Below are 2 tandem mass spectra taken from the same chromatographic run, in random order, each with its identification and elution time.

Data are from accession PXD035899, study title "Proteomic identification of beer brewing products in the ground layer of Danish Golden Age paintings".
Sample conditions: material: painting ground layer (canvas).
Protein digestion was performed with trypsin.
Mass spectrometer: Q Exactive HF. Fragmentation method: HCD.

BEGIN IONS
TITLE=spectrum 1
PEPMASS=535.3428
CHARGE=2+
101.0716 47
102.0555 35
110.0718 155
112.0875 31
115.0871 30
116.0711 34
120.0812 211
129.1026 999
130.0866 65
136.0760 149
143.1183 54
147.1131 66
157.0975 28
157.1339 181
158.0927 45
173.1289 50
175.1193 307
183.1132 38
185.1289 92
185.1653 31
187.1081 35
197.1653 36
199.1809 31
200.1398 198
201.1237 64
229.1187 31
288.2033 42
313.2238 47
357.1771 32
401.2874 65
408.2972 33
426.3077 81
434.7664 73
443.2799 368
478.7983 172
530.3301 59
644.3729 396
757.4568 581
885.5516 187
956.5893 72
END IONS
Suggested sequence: LAKLNQ[Deamidated]LLR (prob. 98%)
Ions assigned:
imm. R-NH3	112.0875
a(2)+	157.1339
y(1)-NH3+	158.0927
y(1)+	175.1193
b(2)+	185.1289
internal AK	200.1398
y(2)+	288.2033
b(3)+	313.2238
internal LNQ[Deamidated]	357.1771
y(3)+	401.2874
b(4)-H2O+	408.2972
b(4)+	426.3077
y(7)-NH3++	434.7664
y(7)++	443.2799
y(8)++	478.7983
y(4)+	530.3301
y(5)+	644.3729
y(6)+	757.4568
y(7)+	885.5516
y(8)+	956.5893
Recorded at 32.1 min

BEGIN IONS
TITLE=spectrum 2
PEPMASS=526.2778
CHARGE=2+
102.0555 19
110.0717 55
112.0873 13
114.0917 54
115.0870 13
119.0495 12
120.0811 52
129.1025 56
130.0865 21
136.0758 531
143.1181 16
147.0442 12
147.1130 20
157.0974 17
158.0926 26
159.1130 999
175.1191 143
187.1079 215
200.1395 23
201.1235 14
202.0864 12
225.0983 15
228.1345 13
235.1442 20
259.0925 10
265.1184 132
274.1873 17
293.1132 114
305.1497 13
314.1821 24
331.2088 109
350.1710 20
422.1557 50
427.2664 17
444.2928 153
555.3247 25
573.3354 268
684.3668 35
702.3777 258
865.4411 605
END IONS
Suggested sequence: SVYQ[Deamidated]ELGVR (prob. 99%)
Ions assigned:
imm. E	102.0555
imm. R-NH3	112.0873
internal GV-CO	129.1025
imm. Y	136.0758
internal GV	157.0974
y(1)-NH3+	158.0926
a(2)+	159.1130
y(1)+	175.1191
b(2)+	187.1079
internal Q[Deamidated]E	259.0925
internal YQ[Deamidated]-CO	265.1184
y(2)+	274.1873
internal YQ[Deamidated]	293.1132
y(3)-NH3+	314.1821
y(3)+	331.2088
b(3)+	350.1710
internal YQ[Deamidated]E	422.1557
y(4)-NH3+	427.2664
y(4)+	444.2928
y(5)-H2O+	555.3247
y(5)+	573.3354
y(6)-H2O+	684.3668
y(6)+	702.3777
y(7)+	865.4411
Recorded at 30.4 min